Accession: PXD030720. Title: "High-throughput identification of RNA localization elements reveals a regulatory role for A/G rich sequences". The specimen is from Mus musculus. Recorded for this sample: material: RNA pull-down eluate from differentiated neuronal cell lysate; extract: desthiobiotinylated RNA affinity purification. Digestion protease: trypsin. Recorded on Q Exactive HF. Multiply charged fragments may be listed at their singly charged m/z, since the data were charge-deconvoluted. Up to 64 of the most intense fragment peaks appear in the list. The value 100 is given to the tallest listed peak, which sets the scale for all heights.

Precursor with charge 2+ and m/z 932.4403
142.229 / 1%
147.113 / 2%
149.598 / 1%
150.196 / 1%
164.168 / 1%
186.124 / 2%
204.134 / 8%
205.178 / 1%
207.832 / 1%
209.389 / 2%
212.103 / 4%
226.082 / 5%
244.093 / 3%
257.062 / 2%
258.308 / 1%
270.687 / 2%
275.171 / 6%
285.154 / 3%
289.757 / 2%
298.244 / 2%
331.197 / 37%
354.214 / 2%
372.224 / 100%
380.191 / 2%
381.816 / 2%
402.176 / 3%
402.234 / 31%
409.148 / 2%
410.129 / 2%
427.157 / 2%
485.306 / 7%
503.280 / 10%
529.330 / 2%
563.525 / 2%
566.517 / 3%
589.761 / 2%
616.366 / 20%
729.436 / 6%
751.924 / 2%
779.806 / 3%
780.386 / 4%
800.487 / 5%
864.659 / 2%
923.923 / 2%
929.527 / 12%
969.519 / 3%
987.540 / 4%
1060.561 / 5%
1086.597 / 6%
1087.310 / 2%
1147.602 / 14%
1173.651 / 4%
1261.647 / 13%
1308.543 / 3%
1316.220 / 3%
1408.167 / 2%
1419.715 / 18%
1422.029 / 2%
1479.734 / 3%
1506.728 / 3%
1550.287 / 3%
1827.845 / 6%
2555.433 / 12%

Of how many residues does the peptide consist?
It contains 18 residues.

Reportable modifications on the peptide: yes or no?
No modification to report.

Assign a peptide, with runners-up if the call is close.
ENNSGTNSMEAILTAPSK
P(correct): 99%

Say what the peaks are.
{"y1+": 147.113, "y3+": 331.197, "y4+": 402.234, "y5+": 503.280, "y6+": 616.366, "y8+": 800.487, "y9+": 929.527, "y10+": 1060.561, "y11+": 1147.602, "y12+": 1261.647, "y14+": 1419.715, "b2+": 244.093, "b2-H2O+": 226.082, "b4-H2O+": 427.157, "p-NH3++": 923.923}

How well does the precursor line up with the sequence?
Theory gives m/z 932.4413; the error is then -1.1 ppm.

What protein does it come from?
Inhibitor of Bruton tyrosine kinase (Ibtk, Q6ZPR6), residues 1167 to 1184.